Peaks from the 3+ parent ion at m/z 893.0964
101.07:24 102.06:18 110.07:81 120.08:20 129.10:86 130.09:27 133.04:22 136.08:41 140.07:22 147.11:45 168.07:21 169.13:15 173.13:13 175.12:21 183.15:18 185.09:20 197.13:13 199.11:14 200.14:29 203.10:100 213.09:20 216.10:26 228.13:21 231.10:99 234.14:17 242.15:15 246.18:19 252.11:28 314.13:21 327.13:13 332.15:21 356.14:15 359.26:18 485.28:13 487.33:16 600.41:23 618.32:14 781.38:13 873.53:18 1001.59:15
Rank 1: TETETNLKPEEC[Carbamidomethyl]EDGAC[Carbamidomethyl]ILQLVK (prob. 90%)
Formula: C111H185N29O43S2
Calculated mass: 2676.2622 Da
Share of listed intensity explained: 64%
Bond coverage: 9 of 22
Neutral mass: 2676.267 Da
Fragment matches: 101.07 (imm Q), 102.06 (imm E), 129.10 (y1-H2O), 130.09 (y1-NH3), 133.04 (imm C(cam)), 147.11 (y1), 200.14 (int. NL-CO), 203.10 (a2), 213.09 (b2-H2O), 216.10 (int. TN), 228.13 (int. NL), 231.10 (b2), 242.15 (int. LQ), 246.18 (y2), 314.13 (b3-H2O), 332.15 (b3), 356.14 (int. PEE), 359.26 (y3), 487.33 (y4), 600.41 (y5), 873.53 (y7), 1001.59 (y9)

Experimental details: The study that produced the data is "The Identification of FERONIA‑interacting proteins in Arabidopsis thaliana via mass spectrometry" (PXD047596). The sample derives from Arabidopsis thaliana. Protease used: trypsin. The instrument in this experiment was Q Exactive HF-X; ions were fragmented by HCD.